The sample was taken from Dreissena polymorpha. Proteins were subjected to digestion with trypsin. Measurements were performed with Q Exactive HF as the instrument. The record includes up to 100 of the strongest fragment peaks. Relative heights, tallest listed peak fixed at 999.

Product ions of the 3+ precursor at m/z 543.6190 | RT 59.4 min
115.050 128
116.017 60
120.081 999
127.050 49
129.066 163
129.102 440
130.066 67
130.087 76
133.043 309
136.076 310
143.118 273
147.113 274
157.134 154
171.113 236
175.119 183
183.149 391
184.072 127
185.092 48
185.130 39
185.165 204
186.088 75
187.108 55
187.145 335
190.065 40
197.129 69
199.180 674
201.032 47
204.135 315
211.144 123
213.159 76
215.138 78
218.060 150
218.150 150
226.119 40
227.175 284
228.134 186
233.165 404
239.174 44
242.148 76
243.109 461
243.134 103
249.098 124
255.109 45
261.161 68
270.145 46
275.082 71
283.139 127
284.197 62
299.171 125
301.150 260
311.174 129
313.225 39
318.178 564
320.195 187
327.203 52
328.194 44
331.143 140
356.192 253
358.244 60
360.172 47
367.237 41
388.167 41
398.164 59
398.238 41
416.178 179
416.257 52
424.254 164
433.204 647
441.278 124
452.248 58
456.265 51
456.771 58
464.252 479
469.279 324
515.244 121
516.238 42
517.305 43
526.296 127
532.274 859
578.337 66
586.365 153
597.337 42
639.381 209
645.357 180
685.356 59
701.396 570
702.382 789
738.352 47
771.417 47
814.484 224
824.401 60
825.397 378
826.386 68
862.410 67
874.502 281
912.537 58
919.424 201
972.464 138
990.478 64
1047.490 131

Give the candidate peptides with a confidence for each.
  ILGGQLGAGC[Carbamidomethyl]GLVDNGK: almost certain

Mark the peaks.
y1 147.11; y2 204.14; y3 318.18; y4 433.20; y5 532.27; y6 645.36; y7 702.38; y8 862.41; y9 919.42; y10 990.48; y11 1047.49; b2 227.18; b3 284.20; b5 469.28; b7 639.38; y1-H2O 129.10; y1-NH3 130.09; y2-NH3 187.11; y3-NH3 301.15; y4-NH3 416.18; y5-NH3 515.24; y7-NH3 685.36; y10-H2O 972.46; b5-NH3 452.25; a2 199.18; GAG internal 186.09; LGG internal 228.13; LGA internal 242.15; GGQ internal 243.11; GC[Carbamidomethyl]G internal 275.08; GQL internal 299.17; C[Carbamidomethyl]GL internal 331.14; LGGQ internal 356.19; GC[Carbamidomethyl]GL internal 388.17; imm C(cam) 133.04

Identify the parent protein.
Reelin (DPMN_131701, A0A9D4FR46), residues 262 to 278.

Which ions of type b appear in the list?
b2, b3, b5 and b7.

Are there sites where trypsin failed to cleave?
None were missed.

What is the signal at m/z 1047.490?
At m/z 1047.490 the ion is y11, which denotes the last 11 residues (GAGCGLVDNGK), charge 1+.